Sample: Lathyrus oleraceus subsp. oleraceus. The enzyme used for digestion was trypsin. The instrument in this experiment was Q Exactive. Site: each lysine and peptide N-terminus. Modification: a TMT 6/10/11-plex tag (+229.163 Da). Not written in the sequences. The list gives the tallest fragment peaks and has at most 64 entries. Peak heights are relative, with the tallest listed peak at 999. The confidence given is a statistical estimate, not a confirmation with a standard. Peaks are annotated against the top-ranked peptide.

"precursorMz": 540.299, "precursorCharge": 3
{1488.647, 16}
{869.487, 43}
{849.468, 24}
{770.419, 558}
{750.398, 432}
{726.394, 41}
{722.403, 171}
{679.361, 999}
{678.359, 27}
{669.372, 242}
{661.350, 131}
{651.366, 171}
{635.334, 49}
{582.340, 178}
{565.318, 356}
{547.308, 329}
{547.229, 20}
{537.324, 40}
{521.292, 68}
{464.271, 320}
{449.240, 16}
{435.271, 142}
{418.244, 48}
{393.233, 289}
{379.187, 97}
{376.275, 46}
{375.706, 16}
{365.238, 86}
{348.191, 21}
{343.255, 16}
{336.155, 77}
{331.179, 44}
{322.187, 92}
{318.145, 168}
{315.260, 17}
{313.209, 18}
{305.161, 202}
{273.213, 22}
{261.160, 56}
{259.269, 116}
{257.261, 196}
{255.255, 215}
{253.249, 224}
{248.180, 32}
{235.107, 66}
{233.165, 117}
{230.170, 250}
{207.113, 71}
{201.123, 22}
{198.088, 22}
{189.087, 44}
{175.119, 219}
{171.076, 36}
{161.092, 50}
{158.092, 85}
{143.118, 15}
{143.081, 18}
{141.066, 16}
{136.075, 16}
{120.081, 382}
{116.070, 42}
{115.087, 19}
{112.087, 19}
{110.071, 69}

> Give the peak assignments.
- 175.119: y1
- 322.187: y2
- 435.271: y3
- 582.340: y4
- 669.372: y5
- 770.419: y6
- 869.487: y7
- 393.233: b1
- 464.271: b2
- 565.318: b3
- 679.361: b4
- 750.398: b5
- 849.468: b6
- 158.092: y1-NH3
- 305.161: y2-NH3
- 418.244: y3-NH3
- 651.366: y5-H2O
- 547.308: b3-H2O
- 661.350: b4-H2O
- 365.238: a1
- 537.324: a3
- 722.403: a5
- 161.092: int TS-CO
- 171.076: int TS-H2O
- 189.087: int TS
- 201.123: int VT
- 207.113: int SF-CO
- 233.165: int FI-CO
- 235.107: int SF
- 261.160: int FI
- 318.145: int TSF-H2O
- 336.155: int TSF
- 348.191: int SFI
- 449.240: int TSFI
- 112.087: immonium R-NH3
- 120.081: immonium F
- 136.075: immonium Y
- 230.170: whole tag

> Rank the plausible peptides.
YATNAVTSFIFR
Probability: 99%
Lower-ranked matches: n/a

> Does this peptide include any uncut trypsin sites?
Missed cleavages: none.

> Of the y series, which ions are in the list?
y1, y2, y3, y4, y5, y6 and y7.

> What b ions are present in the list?
b1, b2, b3, b4, b5 and b6.